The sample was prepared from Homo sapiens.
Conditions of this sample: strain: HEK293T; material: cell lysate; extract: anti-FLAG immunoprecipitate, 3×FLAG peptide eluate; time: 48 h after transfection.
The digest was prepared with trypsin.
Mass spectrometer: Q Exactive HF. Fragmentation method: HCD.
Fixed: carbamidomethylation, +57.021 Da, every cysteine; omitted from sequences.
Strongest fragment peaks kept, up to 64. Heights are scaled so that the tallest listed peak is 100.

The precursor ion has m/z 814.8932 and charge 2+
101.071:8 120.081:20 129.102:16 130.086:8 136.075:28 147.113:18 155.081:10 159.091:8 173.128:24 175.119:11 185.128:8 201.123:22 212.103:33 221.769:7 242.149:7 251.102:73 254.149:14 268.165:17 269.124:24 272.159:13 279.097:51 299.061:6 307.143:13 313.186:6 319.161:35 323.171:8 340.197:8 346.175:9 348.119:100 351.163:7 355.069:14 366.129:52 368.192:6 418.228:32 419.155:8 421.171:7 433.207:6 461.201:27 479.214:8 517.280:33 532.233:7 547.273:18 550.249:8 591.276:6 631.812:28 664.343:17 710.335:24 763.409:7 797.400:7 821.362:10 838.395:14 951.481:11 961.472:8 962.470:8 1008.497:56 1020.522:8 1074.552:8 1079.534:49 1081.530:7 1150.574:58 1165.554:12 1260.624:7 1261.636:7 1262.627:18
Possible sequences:
1. DYSIAAGLQYEVGDK, near certain
Formula: C72H109N17O26; Matched intensity: 67%; Cleavages seen: 12 of 14; Protein's organism: Homo sapiens; Observed mass: 1627.772 Da; Stretches of unproven order: D1-Y2, G13-D14
Peak labels: 147.113 (y1+); 319.161 (y3+); 418.228 (y4+); 547.273 (y5+); 710.335 (y6+); 838.395 (y7+); 951.481 (y8+); 1008.497 (y9+); 1079.534 (y10+); 1150.574 (y11+); 279.097 (b2+); 366.129 (b3+); 479.214 (b4+); 550.249 (b5+); 129.102 (y1-H2O+); 130.086 (y1-NH3+); 821.362 (y7-NH3+); 348.119 (b3-H2O+); 461.201 (b4-H2O+); 251.102 (a2+); 173.128 (int SI-CO); 185.128 (int IA); 201.123 (int SI); 242.149 (int LQ); 254.149 (int SIA-H2O); 272.159 (int SIA); 313.186 (int IAAG); 421.171 (int QYE); 101.071 (immonium Q); 136.075 (immonium Y)